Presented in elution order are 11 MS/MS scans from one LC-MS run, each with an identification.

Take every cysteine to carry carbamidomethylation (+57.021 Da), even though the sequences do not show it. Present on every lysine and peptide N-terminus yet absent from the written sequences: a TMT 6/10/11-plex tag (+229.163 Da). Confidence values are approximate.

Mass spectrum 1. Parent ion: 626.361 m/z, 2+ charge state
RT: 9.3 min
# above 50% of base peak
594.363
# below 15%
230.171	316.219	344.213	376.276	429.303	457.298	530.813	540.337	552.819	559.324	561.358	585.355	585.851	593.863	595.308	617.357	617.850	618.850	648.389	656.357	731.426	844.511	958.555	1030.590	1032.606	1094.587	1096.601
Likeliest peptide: NLM[Oxidation]SGQK [probable]
Modified residues: oxidation on M3 | Calculated mass: 1250.7059 Da | Observed mass: 1250.707 Da
Annotated peaks:
376.276: y1 +K
561.358: y3 +GQ
648.389: y4 +S
344.213: b1 +N
457.298: b2 +L
731.426: y5-64
844.511: y6-64
540.337: b3-64
316.219: a1
429.303: a2
594.363: p-64^2
617.357: p-18^2
617.850: p-17^2
230.171: tag ion

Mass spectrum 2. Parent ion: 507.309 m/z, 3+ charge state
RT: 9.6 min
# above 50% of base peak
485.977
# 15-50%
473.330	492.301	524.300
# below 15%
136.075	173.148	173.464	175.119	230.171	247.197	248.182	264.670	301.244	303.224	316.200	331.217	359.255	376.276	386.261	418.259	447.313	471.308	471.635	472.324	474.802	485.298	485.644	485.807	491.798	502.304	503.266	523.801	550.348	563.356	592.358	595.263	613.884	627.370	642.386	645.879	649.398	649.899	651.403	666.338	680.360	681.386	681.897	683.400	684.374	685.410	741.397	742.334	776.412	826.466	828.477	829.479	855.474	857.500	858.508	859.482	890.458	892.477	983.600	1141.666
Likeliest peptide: TM[Oxidation]KPDPK [probable]
Modified residues: oxidation on M2 | Calculated mass: 1518.9048 Da | Taxon: Chlamydomonas reinhardtii | Observed mass: 1518.905 Da
Annotated peaks:
376.276: y1 +K
473.330: y2 +P
685.410: y4 +PD
331.217: b1 +T
418.259: b3^2 +M[Oxidation]K
524.300: b5^2 +PD
983.600: b5-64
303.224: a1
485.977: p-64^3
230.171: tag ion

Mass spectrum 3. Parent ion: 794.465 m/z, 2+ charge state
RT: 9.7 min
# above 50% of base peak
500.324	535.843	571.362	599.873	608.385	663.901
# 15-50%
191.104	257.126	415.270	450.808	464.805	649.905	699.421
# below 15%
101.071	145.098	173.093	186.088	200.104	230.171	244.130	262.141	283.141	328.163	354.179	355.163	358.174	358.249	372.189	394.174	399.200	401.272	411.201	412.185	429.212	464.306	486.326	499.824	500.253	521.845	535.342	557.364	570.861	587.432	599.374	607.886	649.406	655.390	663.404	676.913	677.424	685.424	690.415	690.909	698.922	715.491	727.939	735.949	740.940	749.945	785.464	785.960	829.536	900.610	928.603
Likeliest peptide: KQNVAAAGQATA [secure]
Modified residues: only the fixed ones | Calculated mass: 1586.9146 Da | Observed mass: 1586.915 Da
Annotated peaks:
191.104: y2 +TA
262.141: y3 +A
587.432: b1 +K
715.491: b2 +Q
829.536: b3 +N
928.603: b4 +V
535.843: b6^2 +AA
571.362: b7^2 +A
599.873: b8^2 +G
663.901: b9^2 +Q
699.421: b10^2 +A
749.945: b11^2 +T
173.093: y2-18
244.130: y3-18
372.189: y4-18
429.212: y5-18
500.253: y6-18
655.390: b9-17^2
690.415: b10-18^2
690.909: b10-17^2
740.940: b11-18^2
900.610: a4
785.464: p-18^2
785.960: p-17^2
186.088: internal GQ
200.104: internal QA
257.126: internal AGQ
328.163: internal AAGQ
358.174: internal GQAT
101.071: imm. Q
230.171: tag ion

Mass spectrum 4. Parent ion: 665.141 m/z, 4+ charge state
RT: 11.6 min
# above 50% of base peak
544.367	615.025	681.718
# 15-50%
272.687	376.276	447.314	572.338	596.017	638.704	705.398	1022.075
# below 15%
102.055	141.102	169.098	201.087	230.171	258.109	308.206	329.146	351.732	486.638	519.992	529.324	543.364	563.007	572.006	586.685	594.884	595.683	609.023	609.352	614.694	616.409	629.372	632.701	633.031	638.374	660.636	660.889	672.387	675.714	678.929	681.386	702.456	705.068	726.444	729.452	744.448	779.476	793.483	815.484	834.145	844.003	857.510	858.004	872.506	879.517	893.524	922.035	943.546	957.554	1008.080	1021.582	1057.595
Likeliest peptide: KDEKPATQEAGAEAPAK [secure]
Modified residues: only the fixed ones | Calculated mass: 2656.5207 Da | Observed mass: 2656.535 Da
Annotated peaks:
376.276: y1 +K
447.314: y2 +A
544.367: y3 +P
272.687: y3^2
308.206: y4^2 +A
744.448: y5 +E
815.484: y6 +A
872.506: y7 +G
943.546: y8 +A
702.456: b2 +KD
351.732: b2^2
594.884: b4^2 +EK
678.929: b6^2 +PA
729.452: b7^2 +T
486.638: b7^3
793.483: b8^2 +Q
529.324: b8^3
858.004: b9^2 +E
572.338: b9^3
893.524: b10^2 +A
596.017: b10^3
922.035: b11^2 +G
615.025: b11^3
957.554: b12^2 +A
638.704: b12^3
1022.075: b13^2 +E
681.718: b13^3
1057.595: b14^2 +A
705.398: b14^3
726.444: y5-18
660.636: p-18^4
660.889: p-17^4
141.102: internal PA-28
169.098: internal PA
201.087: internal EA
258.109: internal QE
329.146: internal QEA
102.055: imm. E
230.171: tag ion

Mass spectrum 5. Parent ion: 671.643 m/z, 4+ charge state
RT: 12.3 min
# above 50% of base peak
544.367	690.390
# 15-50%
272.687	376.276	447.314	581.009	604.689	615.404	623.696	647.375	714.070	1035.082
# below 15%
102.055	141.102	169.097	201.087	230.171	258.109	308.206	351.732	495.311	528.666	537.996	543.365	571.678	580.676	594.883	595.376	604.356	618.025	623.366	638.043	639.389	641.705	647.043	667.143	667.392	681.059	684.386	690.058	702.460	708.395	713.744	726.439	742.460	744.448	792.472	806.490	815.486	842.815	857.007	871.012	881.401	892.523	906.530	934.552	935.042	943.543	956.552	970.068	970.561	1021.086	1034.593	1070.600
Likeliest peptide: KDEKPPTQEAGAEAPAK [secure]
Modified residues: only the fixed ones | Calculated mass: 2682.5364 Da | Observed mass: 2682.543 Da
Annotated peaks:
376.276: y1 +K
447.314: y2 +A
544.367: y3 +P
272.687: y3^2
615.404: y4 +A
308.206: y4^2
744.448: y5 +E
815.486: y6 +A
943.543: y8 +AG
702.460: b2 +KD
351.732: b2^2
594.883: b4^2 +EK
742.460: b7^2 +PPT
495.311: b7^3
806.490: b8^2 +Q
537.996: b8^3
871.012: b9^2 +E
581.009: b9^3
906.530: b10^2 +A
604.689: b10^3
935.042: b11^2 +G
623.696: b11^3
970.561: b12^2 +A
647.375: b12^3
1035.082: b13^2 +E
690.390: b13^3
1070.600: b14^2 +A
714.070: b14^3
726.439: y5-18
667.143: p-18^4
667.392: p-17^4
141.102: internal AP-28
169.097: internal AP
201.087: internal EA
258.109: internal QE
102.055: imm. E
230.171: tag ion

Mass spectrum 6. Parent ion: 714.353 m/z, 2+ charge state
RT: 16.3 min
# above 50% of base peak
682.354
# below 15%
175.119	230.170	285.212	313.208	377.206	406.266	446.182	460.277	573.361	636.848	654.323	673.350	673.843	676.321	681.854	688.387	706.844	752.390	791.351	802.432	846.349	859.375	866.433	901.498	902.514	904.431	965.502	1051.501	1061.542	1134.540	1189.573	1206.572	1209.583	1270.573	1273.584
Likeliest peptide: M[Oxidation]FIDNVCQR [probable]
Modified residues: oxidation on M1 | Calculated mass: 1426.6900 Da | Taxon: Chlamydomonas reinhardtii | Observed mass: 1426.691 Da
Annotated peaks:
175.119: y1 +R
676.321: y5
791.351: y6 +D
904.431: y7 +I
1051.501: y8 +F
377.206: b1 +M[Oxidation]
752.390: b4 +FID
866.433: b5 +N
965.502: b6 +V
446.182: y3-17
460.277: b2-64
573.361: b3-64
688.387: b4-64
802.432: b5-64
901.498: b6-64
682.354: p-64^2
230.170: tag ion

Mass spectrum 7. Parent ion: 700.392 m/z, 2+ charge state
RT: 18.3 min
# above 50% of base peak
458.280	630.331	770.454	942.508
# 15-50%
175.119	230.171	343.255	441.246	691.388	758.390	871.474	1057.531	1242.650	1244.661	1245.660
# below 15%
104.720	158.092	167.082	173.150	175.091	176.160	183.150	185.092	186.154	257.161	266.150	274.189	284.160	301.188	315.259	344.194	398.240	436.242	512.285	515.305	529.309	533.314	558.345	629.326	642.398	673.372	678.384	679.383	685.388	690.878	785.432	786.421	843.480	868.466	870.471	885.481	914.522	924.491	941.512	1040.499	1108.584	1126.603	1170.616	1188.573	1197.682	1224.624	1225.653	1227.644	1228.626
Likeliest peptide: LDGDAGLAPSVR [secure]
Modified residues: only the fixed ones | Calculated mass: 1398.7670 Da | Taxon: Chlamydomonas reinhardtii | Observed mass: 1398.769 Da
Annotated peaks:
175.119: y1 +R
274.189: y2 +V
529.309: y5 +APS
642.398: y6 +L
770.454: y8 +AG
885.481: y9 +D
1057.531: y11 +DG
343.255: b1 +L
458.280: b2 +D
515.305: b3 +G
630.331: b4 +D
758.390: b6 +AG
871.474: b7 +L
942.508: b8 +A
1126.603: b10 +PS
1225.653: b11 +V
158.092: y1-17
257.161: y2-17
344.194: y3-17
441.246: y4-17
512.285: y5-17
868.466: y9-17
1040.499: y11-17
924.491: b8-18
1108.584: b10-18
315.259: a1
843.480: a7
914.522: a8
691.388: p-18^2
167.082: internal PS-18
185.092: internal PS
266.150: internal PSV-18
284.160: internal PSV
230.171: tag ion

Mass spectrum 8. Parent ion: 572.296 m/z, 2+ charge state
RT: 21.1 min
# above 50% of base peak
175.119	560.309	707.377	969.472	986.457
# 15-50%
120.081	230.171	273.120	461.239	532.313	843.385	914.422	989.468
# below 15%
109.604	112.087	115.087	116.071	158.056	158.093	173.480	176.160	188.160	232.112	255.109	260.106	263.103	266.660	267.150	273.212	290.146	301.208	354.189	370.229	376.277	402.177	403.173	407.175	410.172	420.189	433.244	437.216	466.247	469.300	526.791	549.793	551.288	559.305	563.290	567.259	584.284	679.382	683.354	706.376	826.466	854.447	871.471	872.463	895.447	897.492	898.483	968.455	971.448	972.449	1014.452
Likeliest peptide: ACVFFDR [secure]
Modified residues: only the fixed ones | Calculated mass: 1142.5746 Da | Taxon: Chlamydomonas reinhardtii | Observed mass: 1142.577 Da
Annotated peaks:
175.119: y1 +R
290.146: y2 +D
437.216: y3 +F
584.284: y4 +F
683.354: y5 +V
843.385: y6 +C
301.208: b1 +A
461.239: b2 +C
560.309: b3 +V
707.377: b4 +F
854.447: b5 +F
969.472: b6 +D
158.093: y1-17
273.120: y2-17
420.189: y3-17
567.259: y4-17
273.212: a1
433.244: a2
532.313: a3
679.382: a4
563.290: p-18^2
232.112: internal CV-28
260.106: internal CV
263.103: internal FD
407.175: internal CVF
410.172: internal FFD
112.087: imm. R-17
120.081: imm. F
230.171: tag ion

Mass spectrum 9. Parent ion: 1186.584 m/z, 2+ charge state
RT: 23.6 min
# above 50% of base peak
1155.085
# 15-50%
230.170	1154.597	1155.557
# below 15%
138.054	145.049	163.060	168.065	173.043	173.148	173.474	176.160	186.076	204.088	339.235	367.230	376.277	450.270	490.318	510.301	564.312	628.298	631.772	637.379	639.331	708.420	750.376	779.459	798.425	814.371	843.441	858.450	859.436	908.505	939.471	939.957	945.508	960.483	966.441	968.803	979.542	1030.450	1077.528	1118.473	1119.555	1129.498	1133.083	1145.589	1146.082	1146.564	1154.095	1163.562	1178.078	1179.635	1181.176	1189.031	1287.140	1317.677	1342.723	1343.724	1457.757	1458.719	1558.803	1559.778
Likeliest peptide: HM[Oxidation]NADTDYSIAEAAFNK [secure]
Modified residues: oxidation on M2 | Calculated mass: 2371.1520 Da | Taxon: Escherichia coli | Observed mass: 2371.153 Da
Annotated peaks:
376.277: y1 +K
490.318: y2 +N
637.379: y3 +F
708.420: y4 +A
779.459: y5 +A
908.505: y6 +E
979.542: y7 +A
1179.635: y9 +SI
1342.723: y10 +Y
1457.757: y11 +D
1558.803: y12 +T
367.230: b1 +H
628.298: b3 +M[Oxidation]N
814.371: b5 +AD
1030.450: b7 +TD
450.270: b2-64
564.312: b3-64
750.376: b5-64
631.772: b9-18^2
339.235: a1
1178.078: p-17^2
230.170: tag ion
1343.724: y10 iso1

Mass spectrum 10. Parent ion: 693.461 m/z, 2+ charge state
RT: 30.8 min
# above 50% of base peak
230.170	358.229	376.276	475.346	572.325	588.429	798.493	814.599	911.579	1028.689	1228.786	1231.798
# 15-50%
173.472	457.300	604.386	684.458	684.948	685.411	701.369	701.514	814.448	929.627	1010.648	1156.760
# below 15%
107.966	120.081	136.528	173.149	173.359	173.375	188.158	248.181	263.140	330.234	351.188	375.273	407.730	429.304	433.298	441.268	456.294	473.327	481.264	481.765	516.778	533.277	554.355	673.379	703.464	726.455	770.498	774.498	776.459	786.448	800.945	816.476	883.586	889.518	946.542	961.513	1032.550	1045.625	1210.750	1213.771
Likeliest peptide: QVDLLLVK [secure]
Modified residues: only the fixed ones | Calculated mass: 1384.9059 Da | Taxon: Chlamydomonas reinhardtii | Observed mass: 1384.907 Da
Annotated peaks:
376.276: y1 +K
475.346: y2 +V
588.429: y3 +L
701.514: y4 +L
814.599: y5 +L
929.627: y6 +D
1028.689: y7 +V
358.229: b1 +Q
457.300: b2 +V
572.325: b3 +D
685.411: b4 +L
798.493: b5 +L
911.579: b6 +L
1010.648: b7 +V
330.234: a1
429.304: a2
770.498: a5
883.586: a6
684.458: p-18^2
684.948: p-17^2
441.268: internal VDLL
230.170: tag ion
Further peaks fit a co-eluting peptide: TSDPAIFAVGDAVEVK, charge 3, m/z 693.06; its peaks: b3 533.277, y3 604.386, b5 701.369, y5 774.498, b6 814.448, y6 889.518, y7 946.542

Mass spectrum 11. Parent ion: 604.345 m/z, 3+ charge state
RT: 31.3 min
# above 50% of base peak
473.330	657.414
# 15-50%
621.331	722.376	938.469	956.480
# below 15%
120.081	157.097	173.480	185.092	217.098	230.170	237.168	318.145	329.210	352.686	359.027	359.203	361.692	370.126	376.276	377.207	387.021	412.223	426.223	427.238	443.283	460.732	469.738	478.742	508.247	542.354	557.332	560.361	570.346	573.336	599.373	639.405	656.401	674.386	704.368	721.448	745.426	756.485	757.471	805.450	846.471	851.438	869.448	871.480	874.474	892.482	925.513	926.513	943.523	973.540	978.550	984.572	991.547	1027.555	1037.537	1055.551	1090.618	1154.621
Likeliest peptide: M[Oxidation]MLTFSVVPSPK [probable]; or MM[Oxidation]LTFSVVPSPK [outside chance]
Modified residues: oxidation on M1 | Calculated mass: 1810.0138 Da | Taxon: Chlamydomonas reinhardtii | Observed mass: 1810.013 Da
Annotated peaks (top candidate):
376.276: y1 +K
473.330: y2 +P
237.168: y2^2
560.361: y3 +S
657.414: y4 +P
329.210: y4^2
756.485: y5 +V
377.207: b1 +M[Oxidation]
508.247: b2 +M
621.331: b3 +L
722.376: b4 +T
869.448: b5 +F
956.480: b6 +S
1055.551: b7 +V
1154.621: b8 +V
542.354: y3-18
639.405: y4-18
557.332: b3-64
704.368: b4-18
805.450: b5-64
851.438: b5-18
892.482: b6-64
938.469: b6-18
991.547: b7-64
1037.537: b7-18
1090.618: b8-64
1027.555: a7
157.097: internal PS-28
185.092: internal PS
120.081: imm. F
230.170: tag ion

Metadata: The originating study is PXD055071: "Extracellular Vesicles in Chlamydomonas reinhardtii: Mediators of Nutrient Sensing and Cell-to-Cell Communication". The specimen is from Chlamydomonas reinhardtii. Experimental condition: material: extracellular vesicles from culture medium. Proteolysis was carried out with trypsin. For these measurements the instrument was Orbitrap Fusion and fragmentation was done by HCD.